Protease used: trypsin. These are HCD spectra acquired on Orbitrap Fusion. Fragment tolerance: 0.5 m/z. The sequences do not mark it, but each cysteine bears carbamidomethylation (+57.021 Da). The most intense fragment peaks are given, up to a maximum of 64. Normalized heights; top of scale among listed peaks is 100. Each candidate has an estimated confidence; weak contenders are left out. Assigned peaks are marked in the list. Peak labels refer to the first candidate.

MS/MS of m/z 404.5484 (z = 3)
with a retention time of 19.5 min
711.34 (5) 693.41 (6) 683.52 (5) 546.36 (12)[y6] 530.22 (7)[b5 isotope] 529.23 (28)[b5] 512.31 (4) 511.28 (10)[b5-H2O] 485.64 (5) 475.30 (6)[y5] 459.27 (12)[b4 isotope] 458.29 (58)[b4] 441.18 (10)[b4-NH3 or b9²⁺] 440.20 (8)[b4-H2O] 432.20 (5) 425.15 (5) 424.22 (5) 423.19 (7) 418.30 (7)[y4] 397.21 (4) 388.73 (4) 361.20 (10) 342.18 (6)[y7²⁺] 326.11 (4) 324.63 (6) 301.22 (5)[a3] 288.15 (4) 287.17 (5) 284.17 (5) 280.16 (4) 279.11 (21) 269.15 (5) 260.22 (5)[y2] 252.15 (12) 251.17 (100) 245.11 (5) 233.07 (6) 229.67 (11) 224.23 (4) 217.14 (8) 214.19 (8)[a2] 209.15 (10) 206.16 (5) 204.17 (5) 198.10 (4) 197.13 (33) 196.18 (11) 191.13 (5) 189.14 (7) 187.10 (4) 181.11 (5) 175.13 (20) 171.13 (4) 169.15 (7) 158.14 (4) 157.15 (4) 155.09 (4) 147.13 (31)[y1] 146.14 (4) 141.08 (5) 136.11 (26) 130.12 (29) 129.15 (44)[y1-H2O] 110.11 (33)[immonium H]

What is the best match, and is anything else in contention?
QISEAHAGSAIK (confidence 99%)

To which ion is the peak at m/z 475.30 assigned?
The peak at m/z 475.30 comes from y5, that is, the last 5 residues (GSAIK), charge 1+.

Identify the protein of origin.
Uncharacterized protein (AB1Y20_016997, A0AB34I833), residues 161 to 172.

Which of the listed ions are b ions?
b4 and b5.

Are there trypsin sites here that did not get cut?
None present.